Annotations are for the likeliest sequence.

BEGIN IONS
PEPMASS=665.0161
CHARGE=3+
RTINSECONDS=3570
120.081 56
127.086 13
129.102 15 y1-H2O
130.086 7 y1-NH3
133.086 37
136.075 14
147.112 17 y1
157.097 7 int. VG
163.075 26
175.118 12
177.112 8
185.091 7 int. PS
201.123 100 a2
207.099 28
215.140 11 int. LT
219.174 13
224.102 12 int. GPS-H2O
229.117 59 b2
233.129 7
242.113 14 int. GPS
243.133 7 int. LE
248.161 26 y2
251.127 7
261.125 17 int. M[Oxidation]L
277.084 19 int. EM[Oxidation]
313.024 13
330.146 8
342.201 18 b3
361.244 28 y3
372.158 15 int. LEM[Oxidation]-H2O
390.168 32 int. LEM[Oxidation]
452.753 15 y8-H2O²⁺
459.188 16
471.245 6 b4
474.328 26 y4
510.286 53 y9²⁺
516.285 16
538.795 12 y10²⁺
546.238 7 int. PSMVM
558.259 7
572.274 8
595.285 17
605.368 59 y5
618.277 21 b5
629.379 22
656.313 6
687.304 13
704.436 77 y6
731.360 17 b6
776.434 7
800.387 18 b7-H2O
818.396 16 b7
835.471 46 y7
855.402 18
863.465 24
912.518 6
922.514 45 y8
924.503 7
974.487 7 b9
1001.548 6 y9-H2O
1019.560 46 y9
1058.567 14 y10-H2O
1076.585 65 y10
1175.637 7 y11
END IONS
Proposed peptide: DLLEM[Oxidation]LSVGPSMVMILTK
Estimated confidence: 99%
Mods: oxidation on M5; Molecular formula: C87H153N19O27S3; Theoretical neutral mass: 1992.0345 Da; Precursor mass error: -4.0 ppm; Intensity explained: 70%; Bond coverage: 16 of 17; Protein: Thioredoxin domain-containing protein 3 (NME8, Q8N427); Position in protein: 508-525; Species: Homo sapiens; Neutral mass: 1992.026 Da; Stretches of unproven order: D1-L2

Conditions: The sample originates from Homo sapiens. Proteolysis: trypsin. Acquired with HCD fragmentation.